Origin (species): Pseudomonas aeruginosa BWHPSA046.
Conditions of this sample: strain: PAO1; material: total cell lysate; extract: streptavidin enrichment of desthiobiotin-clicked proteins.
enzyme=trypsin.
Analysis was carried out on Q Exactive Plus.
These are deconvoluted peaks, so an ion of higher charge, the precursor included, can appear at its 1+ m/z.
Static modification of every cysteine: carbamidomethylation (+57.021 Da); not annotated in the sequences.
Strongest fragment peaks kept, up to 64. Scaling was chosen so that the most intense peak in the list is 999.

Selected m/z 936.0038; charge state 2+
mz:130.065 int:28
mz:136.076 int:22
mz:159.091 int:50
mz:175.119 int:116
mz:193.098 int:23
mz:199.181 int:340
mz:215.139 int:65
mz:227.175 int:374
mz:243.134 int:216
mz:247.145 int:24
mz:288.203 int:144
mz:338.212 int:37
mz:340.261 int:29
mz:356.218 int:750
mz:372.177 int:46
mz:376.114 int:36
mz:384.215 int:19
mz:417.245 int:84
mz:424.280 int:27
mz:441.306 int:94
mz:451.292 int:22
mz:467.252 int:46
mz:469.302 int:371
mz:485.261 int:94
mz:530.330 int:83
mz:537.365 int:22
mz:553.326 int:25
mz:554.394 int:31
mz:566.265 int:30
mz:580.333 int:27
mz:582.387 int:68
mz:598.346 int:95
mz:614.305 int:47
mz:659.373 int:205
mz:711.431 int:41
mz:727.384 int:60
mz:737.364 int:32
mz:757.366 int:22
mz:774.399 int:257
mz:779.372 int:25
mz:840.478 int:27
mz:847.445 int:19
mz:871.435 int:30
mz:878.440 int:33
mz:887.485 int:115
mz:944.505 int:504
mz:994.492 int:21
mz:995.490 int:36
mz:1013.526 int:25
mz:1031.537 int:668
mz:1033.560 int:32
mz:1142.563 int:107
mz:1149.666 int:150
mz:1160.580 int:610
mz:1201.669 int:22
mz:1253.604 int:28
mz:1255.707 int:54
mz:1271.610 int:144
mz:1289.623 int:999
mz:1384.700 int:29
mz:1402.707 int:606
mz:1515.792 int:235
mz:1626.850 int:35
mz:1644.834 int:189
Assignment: LIELLEESGIDELEIR
Reliability: 99%
Runners-up: none found
Precursor mass error: -0.3 ppm
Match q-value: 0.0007
Neutral mass: 1869.993 Da
Ions assigned: 175.119 y1 +R, 288.203 y2 +I, 417.245 y3 +E, 530.330 y4 +L, 659.373 y5 +E, 774.399 y6 +D, 887.485 y7 +I, 944.505 y8 +G, 1031.537 y9 +S, 1160.580 y10 +E, 1289.623 y11 +E, 1402.707 y12 +L, 1515.792 y13 +L, 1644.834 y14 +E, 227.175 b2 +LI, 356.218 b3 +E, 469.302 b4 +L, 582.387 b5 +L, 711.431 b6 +E, 840.478 b7 +E, 757.366 y6-NH3, 1013.526 y9-H2O, 1142.563 y10-H2O, 1271.610 y11-H2O, 1384.700 y12-H2O, 451.292 b4-H2O, 199.181 a2, 441.306 a4, 554.394 a5, 215.139 int(IE-CO), 243.134 int(IE), 372.177 int(LEE), 485.261 int(ELLE)